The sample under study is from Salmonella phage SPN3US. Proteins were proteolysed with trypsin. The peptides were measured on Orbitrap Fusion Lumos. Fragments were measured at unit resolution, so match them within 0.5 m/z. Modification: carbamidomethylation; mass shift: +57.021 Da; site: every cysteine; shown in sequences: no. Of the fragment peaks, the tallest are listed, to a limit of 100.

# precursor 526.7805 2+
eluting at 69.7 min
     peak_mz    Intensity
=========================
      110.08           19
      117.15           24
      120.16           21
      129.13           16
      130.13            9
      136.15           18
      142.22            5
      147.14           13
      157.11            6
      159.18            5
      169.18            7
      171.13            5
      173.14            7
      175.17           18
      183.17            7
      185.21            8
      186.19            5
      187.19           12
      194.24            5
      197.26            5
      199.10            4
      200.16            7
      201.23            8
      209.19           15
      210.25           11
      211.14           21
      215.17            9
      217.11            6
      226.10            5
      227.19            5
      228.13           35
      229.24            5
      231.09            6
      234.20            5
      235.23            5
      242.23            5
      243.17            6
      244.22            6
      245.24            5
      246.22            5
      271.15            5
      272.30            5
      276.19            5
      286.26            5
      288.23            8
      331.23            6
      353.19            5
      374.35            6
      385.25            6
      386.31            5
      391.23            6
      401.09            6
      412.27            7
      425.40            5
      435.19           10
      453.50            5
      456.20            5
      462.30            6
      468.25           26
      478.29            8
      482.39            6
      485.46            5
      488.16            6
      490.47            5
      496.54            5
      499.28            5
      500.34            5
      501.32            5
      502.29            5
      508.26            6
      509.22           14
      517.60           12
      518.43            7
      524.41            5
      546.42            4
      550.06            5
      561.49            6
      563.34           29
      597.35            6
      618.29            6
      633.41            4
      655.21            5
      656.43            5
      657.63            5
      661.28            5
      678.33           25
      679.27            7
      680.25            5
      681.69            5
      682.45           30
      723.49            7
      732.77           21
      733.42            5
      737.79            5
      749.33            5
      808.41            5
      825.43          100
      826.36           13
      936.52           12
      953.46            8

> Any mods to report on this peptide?
No, there is none to report.

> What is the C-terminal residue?
Arginine [R].

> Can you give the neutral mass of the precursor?
The calculation (m/z − 1.00728) × 2 returns 1051.546 Da.

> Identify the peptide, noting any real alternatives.
VQFDQFLR (99%)

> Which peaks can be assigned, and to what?
120.16 immonium F | 157.11 y1-H2O | 175.17 y1 | 200.16 a2 | 211.14 b2-NH3 | 228.13 b2 | 271.15 y2-NH3 | 288.23 y2 | 435.19 y3 | 468.25 y7-H2O++ | 517.60 prec-H2O++ | 563.34 y4 | 618.29 b5 | 678.33 y5 | 679.27 y5 M+1 | 808.41 y6-NH3 | 825.43 y6 | 826.36 y6 M+1 | 936.52 y7-NH3 | 953.46 y7